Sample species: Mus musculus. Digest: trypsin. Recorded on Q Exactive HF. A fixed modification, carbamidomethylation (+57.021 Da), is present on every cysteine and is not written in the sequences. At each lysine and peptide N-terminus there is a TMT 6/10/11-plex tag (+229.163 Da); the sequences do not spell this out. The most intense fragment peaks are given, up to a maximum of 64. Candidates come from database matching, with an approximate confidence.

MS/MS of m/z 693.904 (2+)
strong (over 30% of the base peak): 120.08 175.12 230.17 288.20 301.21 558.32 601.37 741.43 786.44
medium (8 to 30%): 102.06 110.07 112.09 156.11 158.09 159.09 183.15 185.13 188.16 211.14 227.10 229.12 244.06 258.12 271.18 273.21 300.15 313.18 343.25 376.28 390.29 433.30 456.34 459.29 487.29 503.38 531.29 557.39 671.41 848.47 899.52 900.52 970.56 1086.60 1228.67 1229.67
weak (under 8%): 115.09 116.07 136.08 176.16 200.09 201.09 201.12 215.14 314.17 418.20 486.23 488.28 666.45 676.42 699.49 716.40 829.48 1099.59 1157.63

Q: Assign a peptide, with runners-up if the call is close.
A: AWALDIAELR (0.99)

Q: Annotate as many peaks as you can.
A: {"102.06": "imm(E)", "112.09": "imm(R-NH3)", "158.09": "y1-NH3", "159.09": "imm(W)", "175.12": "y1", "185.13": "int. AL", "201.09": "int. AE", "201.12": "int. LD-CO", "229.12": "int. LD", "230.17": "intact tag", "258.12": "int. WA", "271.18": "y2-NH3", "273.21": "a1", "288.20": "y2", "300.15": "int. ALD", "301.21": "b1", "314.17": "int. IAE", "459.29": "a2", "486.23": "int. WALD", "487.29": "b2", "488.28": "y4", "558.32": "b3", "601.37": "y5", "671.41": "b4", "716.40": "y6", "786.44": "b5", "829.48": "y7", "899.52": "b6", "900.52": "y8", "970.56": "b7", "1086.60": "y9", "1099.59": "b8"}

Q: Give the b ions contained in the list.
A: b1, b2, b3, b4, b5, b6, b7 and b8.

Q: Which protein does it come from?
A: Alanine aminotransferase 1 (Gpt, Q8QZR5), residues 213 to 222.

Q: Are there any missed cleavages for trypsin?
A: Zero missed sites.